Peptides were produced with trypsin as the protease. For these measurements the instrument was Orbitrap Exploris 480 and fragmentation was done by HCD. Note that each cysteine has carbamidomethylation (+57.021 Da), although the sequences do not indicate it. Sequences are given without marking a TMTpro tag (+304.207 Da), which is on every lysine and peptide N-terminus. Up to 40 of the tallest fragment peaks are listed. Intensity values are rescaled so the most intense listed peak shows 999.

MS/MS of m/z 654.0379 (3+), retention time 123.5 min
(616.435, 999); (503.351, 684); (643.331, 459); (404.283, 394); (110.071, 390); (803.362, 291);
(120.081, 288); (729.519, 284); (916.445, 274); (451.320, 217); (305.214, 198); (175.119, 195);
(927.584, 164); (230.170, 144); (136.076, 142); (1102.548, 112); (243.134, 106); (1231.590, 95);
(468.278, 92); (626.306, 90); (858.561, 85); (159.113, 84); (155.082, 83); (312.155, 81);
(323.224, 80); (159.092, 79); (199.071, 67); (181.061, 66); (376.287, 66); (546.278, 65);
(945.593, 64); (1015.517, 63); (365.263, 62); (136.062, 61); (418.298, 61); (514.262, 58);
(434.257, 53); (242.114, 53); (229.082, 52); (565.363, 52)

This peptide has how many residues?
Residues: 14.

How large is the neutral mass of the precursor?
Using (m/z − 1.00728) × 3, the mass is 1959.092 Da.

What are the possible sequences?
VVIIESVLCPSHFR
Match probability: 99%

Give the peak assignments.
imm(H): 110.071
imm(F): 120.081
y1: 175.119
int IE: 243.134
intact tag: 305.214
a1: 376.287
b1: 404.283
b2: 503.351
y4: 546.278
b3: 616.435
y5-NH3: 626.306
y5: 643.331
b4: 729.519
y6: 803.362
b5: 858.561
y7: 916.445
b6-H2O: 927.584
b6: 945.593
y8: 1015.517
y9: 1102.548
y10: 1231.590

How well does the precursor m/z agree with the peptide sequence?
With a calculated m/z of 654.0385, the error comes to -0.9 ppm.